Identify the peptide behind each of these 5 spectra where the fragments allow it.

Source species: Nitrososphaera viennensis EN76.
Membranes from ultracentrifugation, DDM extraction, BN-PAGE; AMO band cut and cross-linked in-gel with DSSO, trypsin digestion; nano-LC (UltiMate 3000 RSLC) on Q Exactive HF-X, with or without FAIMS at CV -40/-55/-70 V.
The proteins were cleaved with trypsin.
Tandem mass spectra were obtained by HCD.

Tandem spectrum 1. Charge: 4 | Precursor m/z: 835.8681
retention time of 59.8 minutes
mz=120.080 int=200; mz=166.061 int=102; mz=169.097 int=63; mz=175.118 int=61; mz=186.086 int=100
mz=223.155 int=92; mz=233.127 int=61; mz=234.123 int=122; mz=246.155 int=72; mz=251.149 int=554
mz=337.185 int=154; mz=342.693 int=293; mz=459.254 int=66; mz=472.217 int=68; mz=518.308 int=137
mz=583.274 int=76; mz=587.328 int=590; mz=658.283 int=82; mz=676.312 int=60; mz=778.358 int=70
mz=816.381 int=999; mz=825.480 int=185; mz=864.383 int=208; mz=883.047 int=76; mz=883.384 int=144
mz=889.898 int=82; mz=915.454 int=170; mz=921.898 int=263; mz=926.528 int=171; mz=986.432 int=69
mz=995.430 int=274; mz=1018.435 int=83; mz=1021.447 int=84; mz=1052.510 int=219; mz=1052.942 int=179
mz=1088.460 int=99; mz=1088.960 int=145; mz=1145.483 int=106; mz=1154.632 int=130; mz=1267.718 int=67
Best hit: LHPAVC(cam)P(ox)PYNADFDGDEM(ox)NLHVPQSEEAR
Reliability: 35%
Next best: LHPAVC(cam)PP(ox)YNADFDGDEM(ox)NLHVPQSEEAR (35%)
The doubt is over which residue is modified.
Fragment matches (first sequence):
175.118 → y1
246.155 → y2
816.381 → y7
915.454 → y8
1052.510 → y9
778.358 → y13²⁺
864.383 → y15²⁺
921.898 → y16²⁺
995.430 → y17²⁺
1052.942 → y18²⁺
1145.483 → y20²⁺
251.149 → b2
518.308 → b5
583.274 → b10²⁺
676.312 → b12²⁺
889.898 → y16-CH4SO²⁺
986.432 → y17-H2O²⁺
223.155 → a2
169.097 → PA internal
186.086 → NA internal
120.080 → F immonium

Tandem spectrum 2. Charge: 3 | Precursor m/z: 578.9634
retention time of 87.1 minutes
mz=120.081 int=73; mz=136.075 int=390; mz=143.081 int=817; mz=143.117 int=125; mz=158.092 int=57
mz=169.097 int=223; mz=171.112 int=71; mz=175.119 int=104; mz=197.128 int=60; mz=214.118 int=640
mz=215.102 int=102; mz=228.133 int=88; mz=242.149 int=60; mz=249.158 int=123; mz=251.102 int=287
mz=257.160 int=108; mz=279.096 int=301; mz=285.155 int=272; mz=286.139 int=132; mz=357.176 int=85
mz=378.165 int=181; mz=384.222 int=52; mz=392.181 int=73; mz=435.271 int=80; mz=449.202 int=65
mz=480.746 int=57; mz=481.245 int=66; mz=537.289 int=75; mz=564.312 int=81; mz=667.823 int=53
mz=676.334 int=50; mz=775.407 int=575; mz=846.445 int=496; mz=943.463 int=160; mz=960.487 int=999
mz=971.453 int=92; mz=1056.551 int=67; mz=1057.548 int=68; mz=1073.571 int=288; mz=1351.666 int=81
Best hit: AAAAVDYLNAGT(-h2o)AEFLR
Reliability: 85%
Next best: none found
Precursor error: -3.1 ppm; Cleavages seen: 10 of 16; From protein: Acetyl-CoA/propionyl-CoA carboxylase, biotin carboxylation subunit (accC, A0A060HJZ9)
Fragment matches:
175.119 → y1
435.271 → y3
564.312 → y4
846.445 → y8
480.746 → y9²⁺
1073.571 → y10
537.289 → y10²⁺
1351.666 → y12
676.334 → y12²⁺
143.081 → b2
214.118 → b3
285.155 → b4
384.222 → b5
158.092 → y1-NH3
1056.551 → y10-NH3
667.823 → y12-NH3²⁺
481.245 → b6-H2O
257.160 → a4
143.117 → AV-CO internal
171.112 → AV internal
215.102 → VD internal
228.133 → LN internal
242.149 → AAV internal
251.102 → DY-CO internal
279.096 → DY internal
286.139 → AVD internal
357.176 → AAVD internal
378.165 → VDY internal
392.181 → DYL internal
449.202 → AVDY internal
120.081 → F immonium
136.075 → Y immonium
1057.548 → y10-NH3 M+1

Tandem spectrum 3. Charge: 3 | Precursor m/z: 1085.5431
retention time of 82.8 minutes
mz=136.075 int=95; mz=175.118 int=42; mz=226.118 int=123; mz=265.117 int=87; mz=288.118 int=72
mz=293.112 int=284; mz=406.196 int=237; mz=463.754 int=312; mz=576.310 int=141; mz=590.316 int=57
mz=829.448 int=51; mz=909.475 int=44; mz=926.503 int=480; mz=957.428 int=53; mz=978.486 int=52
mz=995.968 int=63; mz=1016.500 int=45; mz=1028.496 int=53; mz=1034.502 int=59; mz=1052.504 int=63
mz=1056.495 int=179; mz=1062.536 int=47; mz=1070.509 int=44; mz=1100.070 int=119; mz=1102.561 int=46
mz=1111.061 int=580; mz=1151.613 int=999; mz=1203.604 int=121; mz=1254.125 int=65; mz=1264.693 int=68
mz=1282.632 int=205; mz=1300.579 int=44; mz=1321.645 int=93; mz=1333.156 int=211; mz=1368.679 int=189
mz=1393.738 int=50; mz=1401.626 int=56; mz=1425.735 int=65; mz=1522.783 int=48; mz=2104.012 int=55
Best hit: YELLATGTGQPPAPQSVEEIPQPPLQQSTR with a sodium ion in place of a proton (+21.982 Da) (unlocalised)
Reliability: 90%
Next best: none found
From protein: Uncharacterized protein (NVIE_027290, A0A060HPE4)
Fragment matches:
175.118 → y1
829.448 → y7
926.503 → y8
463.754 → y8²⁺
1151.613 → y10
576.310 → y10²⁺
1264.693 → y11
1393.738 → y12
978.486 → y17²⁺
1062.536 → y19²⁺
1111.061 → y20²⁺
1203.604 → y22²⁺
1254.125 → y23²⁺
1282.632 → y24²⁺
1333.156 → y25²⁺
1368.679 → y26²⁺
293.112 → b2
406.196 → b3
590.316 → b5
1034.502 → b10
2104.012 → b20
909.475 → y8-NH3
1016.500 → b10-H2O
265.117 → a2
226.118 → QP internal
136.075 → Y immonium

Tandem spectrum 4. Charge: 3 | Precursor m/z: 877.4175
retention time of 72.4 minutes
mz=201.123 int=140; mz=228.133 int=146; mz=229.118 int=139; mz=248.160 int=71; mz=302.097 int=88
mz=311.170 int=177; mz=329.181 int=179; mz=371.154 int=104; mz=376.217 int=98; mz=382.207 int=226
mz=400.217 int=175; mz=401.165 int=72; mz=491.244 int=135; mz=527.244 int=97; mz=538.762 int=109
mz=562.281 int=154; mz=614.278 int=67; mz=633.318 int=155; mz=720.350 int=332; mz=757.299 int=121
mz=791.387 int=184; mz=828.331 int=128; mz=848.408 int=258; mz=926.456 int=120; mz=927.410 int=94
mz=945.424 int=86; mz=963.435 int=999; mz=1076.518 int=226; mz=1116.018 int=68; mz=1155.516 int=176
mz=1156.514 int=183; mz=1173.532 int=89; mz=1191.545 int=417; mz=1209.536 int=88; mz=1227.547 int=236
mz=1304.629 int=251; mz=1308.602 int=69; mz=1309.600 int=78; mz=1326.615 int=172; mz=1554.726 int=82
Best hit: INTAPTGDGVN(deam)DAVIDLN(deam)GASAADQTK
Reliability: 90%
Next best: none found
Precursor error: -1.8 ppm; Cleavages seen: 18 of 26; From protein: Uncharacterized protein (NVIE_016740, A0A060HS03)
Fragment matches:
248.160 → y2
376.217 → y3
491.244 → y4
562.281 → y5
633.318 → y6
720.350 → y7
791.387 → y8
848.408 → y9
963.435 → y10
1076.518 → y11
538.762 → y11²⁺
1191.545 → y12
1304.629 → y13
1116.018 → y23²⁺
228.133 → b2
329.181 → b3
400.217 → b4
926.456 → b10
1156.514 → b12
1227.547 → b13
1326.615 → b14
1554.726 → b16
945.424 → y10-H2O
1173.532 → y12-H2O
311.170 → b3-H2O
382.207 → b4-H2O
1209.536 → b13-H2O
1308.602 → b14-H2O
201.123 → ID-CO internal
229.118 → ID internal
302.097 → N(deam)DA internal
371.154 → PTGD internal
401.165 → VN(deam)DA internal
527.244 → PTGDGV internal
1309.600 → b14-H2O M+1

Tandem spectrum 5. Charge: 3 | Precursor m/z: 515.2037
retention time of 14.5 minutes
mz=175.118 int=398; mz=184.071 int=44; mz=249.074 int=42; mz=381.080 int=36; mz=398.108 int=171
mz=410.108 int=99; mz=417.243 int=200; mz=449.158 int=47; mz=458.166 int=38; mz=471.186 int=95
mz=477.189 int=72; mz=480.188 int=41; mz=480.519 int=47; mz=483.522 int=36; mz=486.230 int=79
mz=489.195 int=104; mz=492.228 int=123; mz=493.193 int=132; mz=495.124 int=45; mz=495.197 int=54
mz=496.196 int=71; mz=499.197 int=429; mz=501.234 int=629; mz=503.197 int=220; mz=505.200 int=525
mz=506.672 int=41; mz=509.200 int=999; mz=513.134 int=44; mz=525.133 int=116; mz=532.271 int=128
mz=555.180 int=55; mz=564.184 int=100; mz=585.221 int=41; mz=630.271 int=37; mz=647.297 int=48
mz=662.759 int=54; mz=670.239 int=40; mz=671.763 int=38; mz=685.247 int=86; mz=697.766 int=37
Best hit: GGSGGGGGESRDDIER and a calcium ion in place of two protons (+37.947 Da), position not fixed by the fragments
Reliability: 40%
Next best: none found
Fragment matches:
175.118 → y1
417.243 → y3
532.271 → y4
647.297 → y5
671.763 → y13²⁺
477.189 → y14³⁺
496.196 → y15³⁺
449.158 → b11²⁺
506.672 → b12²⁺
564.184 → b13²⁺
685.247 → b15²⁺
630.271 → y5-NH3
662.759 → y13-H2O²⁺
184.071 → b3-H2O
555.180 → b13-H2O²⁺
509.200 → precursor-H2O³⁺